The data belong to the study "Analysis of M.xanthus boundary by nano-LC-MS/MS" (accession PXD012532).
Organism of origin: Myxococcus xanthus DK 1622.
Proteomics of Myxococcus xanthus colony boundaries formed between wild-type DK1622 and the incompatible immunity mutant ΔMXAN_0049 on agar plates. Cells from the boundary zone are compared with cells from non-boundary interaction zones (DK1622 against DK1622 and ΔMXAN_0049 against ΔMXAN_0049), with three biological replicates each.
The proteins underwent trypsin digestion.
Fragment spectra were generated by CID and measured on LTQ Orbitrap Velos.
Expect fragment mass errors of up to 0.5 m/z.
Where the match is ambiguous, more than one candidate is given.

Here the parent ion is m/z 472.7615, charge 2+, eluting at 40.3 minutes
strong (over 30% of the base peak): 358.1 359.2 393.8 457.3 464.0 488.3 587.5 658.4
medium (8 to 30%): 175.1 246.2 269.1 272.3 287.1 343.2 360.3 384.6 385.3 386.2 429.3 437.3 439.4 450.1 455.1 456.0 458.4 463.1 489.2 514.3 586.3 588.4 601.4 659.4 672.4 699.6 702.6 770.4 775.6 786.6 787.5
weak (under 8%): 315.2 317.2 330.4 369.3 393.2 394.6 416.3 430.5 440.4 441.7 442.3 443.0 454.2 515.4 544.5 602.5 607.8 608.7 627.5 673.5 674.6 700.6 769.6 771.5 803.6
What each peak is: y1 +R 175.1; y2 +A 246.2; y4 +EL 488.3; y5 +V 587.5; y6 +A 658.4; y7++ +Q 393.8; y8++ +S 437.3; b3 +ASQ 287.1; b4 +A 358.1; b5 +V 457.3; b6 +E 586.3; b8 +LA 770.4; b3-H2O 269.1; a5 429.3; prec-H2O++ 464.0; b5 iso1 458.4; y4 iso1 489.2; y5 iso1 588.4; y6 iso1 659.4; b8 iso1 771.5
Putative peptide: ASQAVELAR
Estimated confidence: confident, 99%
Calculated mass: 943.5087 Da
Mass error: -0.3 ppm
Share of listed intensity explained: 62%
Cleavages seen: 8 of 8
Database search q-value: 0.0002
Protein match: Outer membrane efflux protein domain protein (MXAN_6487, Q1CYB4)
Residues: 361-369
Protein's organism: Myxococcus xanthus
Order not fixed by the main ion series: none